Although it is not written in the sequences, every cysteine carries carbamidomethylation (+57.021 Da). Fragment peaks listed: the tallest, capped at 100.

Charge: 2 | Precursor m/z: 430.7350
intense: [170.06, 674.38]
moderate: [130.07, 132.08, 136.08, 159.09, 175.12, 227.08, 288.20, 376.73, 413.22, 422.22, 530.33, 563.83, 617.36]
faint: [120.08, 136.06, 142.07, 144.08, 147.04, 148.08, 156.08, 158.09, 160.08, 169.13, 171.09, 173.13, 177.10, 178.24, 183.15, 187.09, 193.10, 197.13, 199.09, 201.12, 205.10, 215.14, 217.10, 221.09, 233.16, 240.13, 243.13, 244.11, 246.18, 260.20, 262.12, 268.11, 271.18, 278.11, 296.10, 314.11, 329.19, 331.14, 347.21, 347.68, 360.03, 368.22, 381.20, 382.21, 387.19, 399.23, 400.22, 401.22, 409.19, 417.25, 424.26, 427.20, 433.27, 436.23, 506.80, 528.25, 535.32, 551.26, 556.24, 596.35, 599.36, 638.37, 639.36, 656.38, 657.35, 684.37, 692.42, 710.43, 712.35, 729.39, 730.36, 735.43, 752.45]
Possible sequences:
  WGSLEIR, probability 99%
Modified residues: none | Mass error: +0.3 ppm | Explained intensity: 47% | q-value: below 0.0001 | Residues whose order the peaks leave open: none
Ion assignments: 175.12 y1 | 288.20 y2 | 417.25 y3 | 530.33 y4 | 617.36 y5 | 674.38 y6 | 244.11 b2 | 331.14 b3 | 158.09 y1-17 | 271.18 y2-17 | 399.23 y3-18 | 400.22 y3-17 | 656.38 y6-18 | 657.35 y6-17 | 422.22 prec-17^2 | 173.13 internal-SL-28 | 201.12 internal-SL | 215.14 internal-LE-28 | 243.13 internal-LE | 387.19 internal-GSLE | 159.09 imm W

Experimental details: Sample species: Moorella thermoacetica ATCC 39073. Sample details: strain: ATCC 39073. The protein sample was treated with trypsin for digestion. Which instrument and fragmentation? Orbitrap Fusion Lumos and HCD.